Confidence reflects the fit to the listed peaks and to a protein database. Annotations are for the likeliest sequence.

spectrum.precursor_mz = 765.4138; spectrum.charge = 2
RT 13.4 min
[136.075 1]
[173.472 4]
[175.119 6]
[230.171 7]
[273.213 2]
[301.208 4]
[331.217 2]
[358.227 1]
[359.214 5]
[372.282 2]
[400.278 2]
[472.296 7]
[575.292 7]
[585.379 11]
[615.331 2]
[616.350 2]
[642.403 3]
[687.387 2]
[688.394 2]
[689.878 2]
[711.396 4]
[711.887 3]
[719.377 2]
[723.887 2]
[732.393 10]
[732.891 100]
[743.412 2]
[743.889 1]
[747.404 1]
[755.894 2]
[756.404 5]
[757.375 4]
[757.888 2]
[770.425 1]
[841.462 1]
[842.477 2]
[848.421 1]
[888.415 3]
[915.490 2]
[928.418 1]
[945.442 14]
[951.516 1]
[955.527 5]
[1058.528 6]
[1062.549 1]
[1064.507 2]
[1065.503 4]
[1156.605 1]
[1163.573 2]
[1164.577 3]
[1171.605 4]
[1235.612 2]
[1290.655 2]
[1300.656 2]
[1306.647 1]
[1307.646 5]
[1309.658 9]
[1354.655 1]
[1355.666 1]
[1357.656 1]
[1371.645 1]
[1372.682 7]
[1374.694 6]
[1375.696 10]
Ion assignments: [(175.119, "y1+"), (230.171, "whole tag"), (331.217, "a1+"), (359.214, "b1+"), (472.296, "b2+"), (575.292, "y5+"), (585.379, "b3+"), (642.403, "b4+"), (756.404, "parent-H2O++"), (888.415, "y8+"), (928.418, "y9-NH3+"), (945.442, "y9+"), (955.527, "b7+"), (1058.528, "y10+"), (1156.605, "b9+"), (1171.605, "y11+")]
Best hit: [TMT6plex]-ELIGPTDSNQAR, 99%
Modifications: a TMT 6/10/11-plex tag on the N-terminus
Elemental formula: C61[13C]4H109N18[15N]O23
Mass error: +5.4 ppm
Bonds covered: 7 of 11
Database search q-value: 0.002
Taxon: Chlamydomonas reinhardtii

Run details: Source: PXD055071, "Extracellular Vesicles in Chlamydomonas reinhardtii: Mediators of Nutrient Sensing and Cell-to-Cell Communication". Sample from Chlamydomonas reinhardtii. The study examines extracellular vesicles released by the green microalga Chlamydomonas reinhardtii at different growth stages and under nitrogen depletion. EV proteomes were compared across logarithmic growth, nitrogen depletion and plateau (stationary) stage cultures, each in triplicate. Enzyme used for proteolysis: trypsin. Run on Orbitrap Fusion, fragmented with HCD.